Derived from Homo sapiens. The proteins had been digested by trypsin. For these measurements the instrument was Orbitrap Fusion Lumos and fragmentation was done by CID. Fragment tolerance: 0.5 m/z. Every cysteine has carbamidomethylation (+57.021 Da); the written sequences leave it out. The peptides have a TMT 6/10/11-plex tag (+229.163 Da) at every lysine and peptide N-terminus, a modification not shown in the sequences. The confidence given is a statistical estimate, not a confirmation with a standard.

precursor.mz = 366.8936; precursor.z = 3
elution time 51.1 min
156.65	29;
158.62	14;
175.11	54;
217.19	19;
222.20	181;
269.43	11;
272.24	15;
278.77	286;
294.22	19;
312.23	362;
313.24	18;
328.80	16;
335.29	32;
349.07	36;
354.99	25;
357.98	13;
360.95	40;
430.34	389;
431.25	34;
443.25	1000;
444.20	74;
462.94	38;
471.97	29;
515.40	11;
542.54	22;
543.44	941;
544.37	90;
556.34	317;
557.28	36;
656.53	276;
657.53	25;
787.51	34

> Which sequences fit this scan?
SLLIMHR
Certainty: very strong, 99%

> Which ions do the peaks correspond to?
y3 = 443.25, b3 = 543.44, b2 = 430.34, y2 = 312.23, y4 = 556.34, y4^2 = 278.77, b4 = 656.53, y3^2 = 222.20, b3 isotope = 544.37, y3 isotope = 444.20, y1 = 175.11, p-H2O^3 = 360.95, b6^2 = 462.94, y4 isotope = 557.28, b2 isotope = 431.25, b5 = 787.51, y5^2 = 335.29, y2^2 = 156.65, b4 isotope = 657.53

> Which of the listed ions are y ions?
y1, y2, y3, y4 and y5.

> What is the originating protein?
Amidophosphoribosyltransferase (PPAT, Q06203), residues 185 to 191.

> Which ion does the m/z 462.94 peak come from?
The peak at m/z 462.94 belongs to b6^2, i.e. the first 6 residues (SLLIMH), charge 2+.